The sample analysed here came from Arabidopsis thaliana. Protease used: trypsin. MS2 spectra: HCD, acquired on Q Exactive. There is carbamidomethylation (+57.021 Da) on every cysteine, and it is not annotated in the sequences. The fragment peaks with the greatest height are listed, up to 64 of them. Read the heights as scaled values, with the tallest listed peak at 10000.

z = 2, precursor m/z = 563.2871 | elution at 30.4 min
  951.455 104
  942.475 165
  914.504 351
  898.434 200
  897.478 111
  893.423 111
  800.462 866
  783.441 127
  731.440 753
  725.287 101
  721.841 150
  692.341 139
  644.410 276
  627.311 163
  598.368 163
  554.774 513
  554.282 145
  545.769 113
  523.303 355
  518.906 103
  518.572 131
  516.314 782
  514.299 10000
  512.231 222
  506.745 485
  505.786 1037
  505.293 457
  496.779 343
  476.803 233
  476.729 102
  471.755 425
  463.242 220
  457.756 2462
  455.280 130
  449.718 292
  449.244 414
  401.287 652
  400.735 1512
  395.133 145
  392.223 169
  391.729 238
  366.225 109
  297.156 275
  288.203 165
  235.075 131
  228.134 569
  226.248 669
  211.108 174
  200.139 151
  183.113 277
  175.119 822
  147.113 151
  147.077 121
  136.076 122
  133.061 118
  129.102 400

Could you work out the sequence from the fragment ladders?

Precursor m/z 563.2871 at 2+ works out to 1124.560 Da neutral mass.

With water plus a proton (19.018) as the starting point, the y ladder from the C-terminus reads:
y1 175.119: +156.101 = R
y2 288.203: +113.084 = L/I
y3 401.287: +113.084 = L/I
y4 516.314: +115.027 = D
y5 644.410: +128.096 = K
y6 731.440: +87.030 = S
y7 898.434: +166.994 = S(+79.97)
Delta mass, final y ion to intact peptide (MH+): 227.13 = a gap that fits A + R, or L/I + N, or Q + V (order open)

Reading the b ions from the N-terminus, with a proton (1.007) as the start:
b2 228.134: +227.127 = a gap that fits A + R, or L/I + N, or Q + V (order open)
b3 395.133: +166.999 = S(+79.97)
b? 725.287: +330.154 = an unread stretch
b? 951.455: +226.168 = a mass that would fit L/I + L/I
What is left from the last b ion to MH+ less water: 156.10 = R

Putting the steps together: {227.127}S(ph)SKDLLR. This is not a full sequence. I and L are not distinguished.

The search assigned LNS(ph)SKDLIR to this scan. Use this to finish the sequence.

LN weighs 227.127, for the gap of 227.127.
Total: 1124.559 Da calculated, 1124.560 Da from the precursor.

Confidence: 99%
Peak identities: 514.299 p-H3PO4++; 457.756 y8-H3PO4++; 400.735 y7-H3PO4++; 800.462 y7-H3PO4; 175.119 y1; 516.314 y4; 731.440 y6; 401.287 y3; 228.134 b2; 554.774 p-NH3++; 506.745 y8++; 914.504 y8-H3PO4; 644.410 y5; 297.156 b3-H3PO4; 898.434 y7; 211.108 b2-NH3; 288.203 y2; 627.311 b6-H3PO4; 200.139 a2; 395.133 b3; 554.282 p-H2O++; 366.225 y6++; 951.455 b8; 725.287 b6